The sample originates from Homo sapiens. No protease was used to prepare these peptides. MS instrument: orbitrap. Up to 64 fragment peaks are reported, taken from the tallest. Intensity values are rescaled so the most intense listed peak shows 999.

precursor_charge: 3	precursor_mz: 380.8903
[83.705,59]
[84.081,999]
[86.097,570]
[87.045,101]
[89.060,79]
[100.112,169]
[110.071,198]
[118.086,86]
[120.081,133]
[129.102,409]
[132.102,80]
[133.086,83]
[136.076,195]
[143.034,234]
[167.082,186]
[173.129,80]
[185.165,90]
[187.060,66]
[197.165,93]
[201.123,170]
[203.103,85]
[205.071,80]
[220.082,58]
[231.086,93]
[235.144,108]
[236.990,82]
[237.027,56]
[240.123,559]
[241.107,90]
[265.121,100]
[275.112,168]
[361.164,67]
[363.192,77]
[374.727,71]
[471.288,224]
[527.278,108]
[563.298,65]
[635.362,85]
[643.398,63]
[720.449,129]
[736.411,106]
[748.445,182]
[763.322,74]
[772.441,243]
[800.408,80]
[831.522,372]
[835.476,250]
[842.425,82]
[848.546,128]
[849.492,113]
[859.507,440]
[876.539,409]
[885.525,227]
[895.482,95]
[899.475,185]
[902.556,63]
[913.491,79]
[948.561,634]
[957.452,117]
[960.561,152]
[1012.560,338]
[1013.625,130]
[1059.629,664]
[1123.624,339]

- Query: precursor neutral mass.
  1139.649 Da, calculated as (m/z − 1.00728) × 3.

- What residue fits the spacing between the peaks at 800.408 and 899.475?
  gap=99.067; residue=valine (V); residue mass=99.068

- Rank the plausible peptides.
  KLVERLHM[+15.9949]V (confidence 99%)

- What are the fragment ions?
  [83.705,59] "unknown"
[84.081,999] "immonium K-NH3"
[86.097,570] "immonium L/I"
[87.045,101] "unknown"
[89.060,79] "unknown"
[100.112,169] "unknown"
[110.071,198] "immonium H"
[118.086,86] "y_1"
[120.081,133] "unknown"
[129.102,409] "unknown"
[132.102,80] "unknown"
[133.086,83] "unknown"
[136.076,195] "unknown"
[143.034,234] "unknown"
[167.082,186] "unknown"
[173.129,80] "unknown"
[185.165,90] "unknown"
[187.060,66] "unknown"
[197.165,93] "unknown"
[201.123,170] "y_2-CH4SO"
[203.103,85] "unknown"
[205.071,80] "unknown"
[220.082,58] "unknown"
[231.086,93] "unknown"
[235.144,108] "unknown"
[236.990,82] "unknown"
[237.027,56] "unknown"
[240.123,559] "unknown"
[241.107,90] "unknown"
[265.121,100] "y_2"
[275.112,168] "unknown"
[361.164,67] "unknown"
[363.192,77] "unknown"
[374.727,71] "unknown"
[471.288,224] "unknown"
[527.278,108] "unknown"
[563.298,65] "unknown"
[635.362,85] "unknown"
[643.398,63] "unknown"
[720.449,129] "unknown"
[736.411,106] "y_6-CH4SO"
[748.445,182] "unknown"
[763.322,74] "unknown"
[772.441,243] "unknown"
[800.408,80] "y_6"
[831.522,372] "unknown"
[835.476,250] "y_7-CH4SO"
[842.425,82] "unknown"
[848.546,128] "a_7"
[849.492,113] "unknown"
[859.507,440] "b_7-NH3"
[876.539,409] "b_7"
[885.525,227] "unknown"
[895.482,95] "unknown"
[899.475,185] "y_7"
[902.556,63] "unknown"
[913.491,79] "unknown"
[948.561,634] "y_8-CH4SO"
[957.452,117] "unknown"
[960.561,152] "unknown"
[1012.560,338] "y_8"
[1013.625,130] "unknown"
[1059.629,664] "unknown"
[1123.624,339] "unknown"

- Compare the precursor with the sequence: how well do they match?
  Theoretical m/z = 380.8901, thus error = +0.5 ppm.

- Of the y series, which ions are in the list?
  y1, y2, y6, y7 and y8.